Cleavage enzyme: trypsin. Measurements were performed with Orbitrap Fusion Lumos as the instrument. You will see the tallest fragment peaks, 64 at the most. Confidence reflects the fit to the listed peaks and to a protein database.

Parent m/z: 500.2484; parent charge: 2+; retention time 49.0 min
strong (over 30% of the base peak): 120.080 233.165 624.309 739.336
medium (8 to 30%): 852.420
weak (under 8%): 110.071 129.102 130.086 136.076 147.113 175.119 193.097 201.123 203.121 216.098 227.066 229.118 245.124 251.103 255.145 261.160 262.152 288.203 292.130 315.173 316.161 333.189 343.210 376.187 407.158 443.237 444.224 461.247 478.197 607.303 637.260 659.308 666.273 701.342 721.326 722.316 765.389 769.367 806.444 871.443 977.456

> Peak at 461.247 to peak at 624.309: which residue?
The difference is 163.062, which corresponds to tyrosine (Y), residue mass 163.063.

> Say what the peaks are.
y1 +R	175.119
y2 +S	262.152
y3 +A	333.189
y4 +Q	461.247
y5 +Y	624.309
y6 +D	739.336
y7 +I	852.420
b2 +FI	261.160
b3 +D	376.187
y2-17	245.124
y3-18	315.173
y3-17	316.161
y4-18	443.237
y4-17	444.224
y6-17	722.316
a2	233.165
int. ID-28	201.123
int. ID	229.118
int. YQ	292.130
int. DYQ	407.158
int. DYQA	478.197
imm. F	120.080
imm. Y	136.076

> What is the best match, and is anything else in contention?
FIDYQASR 99%

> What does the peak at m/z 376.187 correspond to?
mz=376.187; ion=b3; description=the first 3 residues (FID), charge 1+